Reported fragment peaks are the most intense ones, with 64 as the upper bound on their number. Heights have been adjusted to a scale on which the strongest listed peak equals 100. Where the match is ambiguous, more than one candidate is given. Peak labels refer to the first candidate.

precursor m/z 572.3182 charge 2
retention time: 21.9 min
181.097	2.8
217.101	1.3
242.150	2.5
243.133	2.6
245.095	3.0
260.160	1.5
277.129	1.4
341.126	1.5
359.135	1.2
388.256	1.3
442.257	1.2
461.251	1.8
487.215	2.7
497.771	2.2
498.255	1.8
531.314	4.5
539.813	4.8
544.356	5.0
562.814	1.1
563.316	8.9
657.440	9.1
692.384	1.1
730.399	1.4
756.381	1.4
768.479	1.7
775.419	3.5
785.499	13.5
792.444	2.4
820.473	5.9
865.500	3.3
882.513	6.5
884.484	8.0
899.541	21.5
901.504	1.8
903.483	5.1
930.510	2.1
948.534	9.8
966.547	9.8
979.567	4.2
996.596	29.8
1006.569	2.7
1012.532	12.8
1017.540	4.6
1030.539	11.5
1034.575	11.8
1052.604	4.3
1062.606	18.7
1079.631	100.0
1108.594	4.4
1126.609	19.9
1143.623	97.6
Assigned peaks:
181.097 → b2-CH4SO
217.101 → a2
242.150 → y2-H2O
243.133 → y2-NH3
245.095 → b2
260.160 → y2
341.126 → b3-H2O
359.135 → b3
388.256 → y3
497.771 → b8-H2O^2
498.255 → b8-NH3^2
544.356 → y4
563.316 → precursor-H2O^2
657.440 → y5
692.384 → b6-CH4SO
756.381 → b6
768.479 → y6-NH3
785.499 → y6
820.473 → b7-CH4SO
882.513 → y7-NH3
884.484 → b7
899.541 → y7
948.534 → b8-CH4SO
979.567 → y8-NH3
996.596 → y8
1012.532 → b8
1143.623 → precursor
Peptide matches:
  M[+15.9949]PNQLRKQL: firm
Modified residues: oxidation on M1; Formula: C48H86N16O14S; Monoisotopic mass: 1142.6230 Da; Intensity explained: 53%; Backbone bonds with an ion: 8 of 8; Neutral mass: 1142.622 Da

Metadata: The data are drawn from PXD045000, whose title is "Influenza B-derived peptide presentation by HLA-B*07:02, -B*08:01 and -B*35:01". Sample origin: Homo sapiens. Recorded for this sample: strain: C1R.B*07:02; material: B-lymphoblastoid cells; genotype: transfected with HLA-B*07:02; treatment: uninfected; extract: HLA class I peptides immunopurified with W6/32 antibody; fraction: pool 2. No digest: the peptides were measured without adding a protease. Measured on Q Exactive.